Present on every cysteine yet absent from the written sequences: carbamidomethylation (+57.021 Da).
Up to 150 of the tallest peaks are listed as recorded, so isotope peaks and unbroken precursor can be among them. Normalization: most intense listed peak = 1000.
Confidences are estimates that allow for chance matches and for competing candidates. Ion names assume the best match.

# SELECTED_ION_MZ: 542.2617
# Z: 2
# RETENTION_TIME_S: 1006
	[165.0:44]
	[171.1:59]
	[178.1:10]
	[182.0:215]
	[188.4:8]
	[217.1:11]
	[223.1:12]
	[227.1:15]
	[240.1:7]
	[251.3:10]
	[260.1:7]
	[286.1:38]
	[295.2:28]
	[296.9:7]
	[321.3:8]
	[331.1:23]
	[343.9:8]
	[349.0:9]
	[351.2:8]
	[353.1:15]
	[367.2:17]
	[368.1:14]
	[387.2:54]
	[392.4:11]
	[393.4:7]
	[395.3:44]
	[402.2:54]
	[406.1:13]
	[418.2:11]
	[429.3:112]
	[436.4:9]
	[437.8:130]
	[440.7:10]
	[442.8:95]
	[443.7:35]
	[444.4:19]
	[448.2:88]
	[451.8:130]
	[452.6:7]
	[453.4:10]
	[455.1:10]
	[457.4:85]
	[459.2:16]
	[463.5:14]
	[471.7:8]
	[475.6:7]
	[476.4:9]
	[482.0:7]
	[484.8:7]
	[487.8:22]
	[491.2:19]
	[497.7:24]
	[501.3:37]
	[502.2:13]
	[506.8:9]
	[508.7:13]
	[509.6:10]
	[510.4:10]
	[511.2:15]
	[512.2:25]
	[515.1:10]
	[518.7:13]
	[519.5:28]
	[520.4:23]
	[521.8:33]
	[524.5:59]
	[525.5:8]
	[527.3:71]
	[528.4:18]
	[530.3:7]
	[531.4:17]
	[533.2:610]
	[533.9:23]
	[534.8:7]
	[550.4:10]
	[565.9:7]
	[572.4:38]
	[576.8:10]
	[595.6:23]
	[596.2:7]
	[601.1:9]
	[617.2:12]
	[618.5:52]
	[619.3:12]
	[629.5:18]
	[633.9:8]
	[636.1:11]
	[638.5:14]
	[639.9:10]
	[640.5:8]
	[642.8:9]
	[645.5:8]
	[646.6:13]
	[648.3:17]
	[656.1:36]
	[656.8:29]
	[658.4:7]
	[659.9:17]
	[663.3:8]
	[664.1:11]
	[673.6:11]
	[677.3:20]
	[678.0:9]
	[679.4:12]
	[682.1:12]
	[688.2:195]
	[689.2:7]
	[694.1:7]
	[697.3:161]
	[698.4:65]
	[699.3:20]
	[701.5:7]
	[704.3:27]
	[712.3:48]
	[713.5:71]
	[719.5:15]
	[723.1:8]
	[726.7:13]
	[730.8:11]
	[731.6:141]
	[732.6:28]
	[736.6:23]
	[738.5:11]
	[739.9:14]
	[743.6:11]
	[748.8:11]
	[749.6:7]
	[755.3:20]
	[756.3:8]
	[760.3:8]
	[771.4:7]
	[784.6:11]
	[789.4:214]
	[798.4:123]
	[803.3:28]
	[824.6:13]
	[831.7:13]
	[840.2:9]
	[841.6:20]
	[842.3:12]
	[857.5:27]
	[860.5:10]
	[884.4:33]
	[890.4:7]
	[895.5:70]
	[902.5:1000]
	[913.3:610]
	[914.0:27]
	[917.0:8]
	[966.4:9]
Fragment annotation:
| m/z | ion |
|---|---|
| 182.0 | y1 +Y |
| 295.2 | y2 +I |
| 512.2 | y4 +GC |
| 697.3 | y6 +GK |
| 798.4 | y7 +T |
| 913.3 | y8 +D |
| 457.4 | y8++ |
| 171.1 | b2 +AV |
| 286.1 | b3 +D |
| 387.2 | b4 +T |
| 572.4 | b6 +GK |
| 789.4 | b8 +GC |
| 902.5 | b9 +I |
| 451.8 | b9++ |
| 895.5 | y8-H2O |
| 448.2 | y8-H2O++ |
| 884.4 | b9-H2O |
| 442.8 | b9-H2O++ |
| 533.2 | precursor-H2O++ |
| 698.4 | y6 iso1 |
Shortlist:
* AVDTGKGCIY (prob. 99%)
Modifications: only the fixed ones
Chemical formula: C46H74N12O16S
Theoretical neutral mass: 1082.5066 Da
Mass error: +2.0 ppm
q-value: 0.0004
Precursor neutral mass: 1082.509 Da
Order not fixed by the main ion series: A1-V2, G5-K6, G7-C8

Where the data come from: Organisms in this study: Acetobacterium wieringae and Anaerotignum neopropionicum DSM 3847. Sample details: strain: Acetobacterium wieringae strain JM + Anaerotignum neopropionicum DSM 3847; material: cell pellet; treatment: carbon monoxide with 20 mM acetate; medium: basal medium with 1 mM formate, 0.1 g/L yeast extract, 20 mM acetate, CO/N2/CO2 (50:30:20) headspace; time: day 4; extract: SDS lysate, in-gel trypsin digest; fraction: gel slice 2. Digestion was done with trypsin. MS2 spectra: CID, acquired on LTQ Orbitrap. Expect fragment mass errors of up to 0.5 m/z.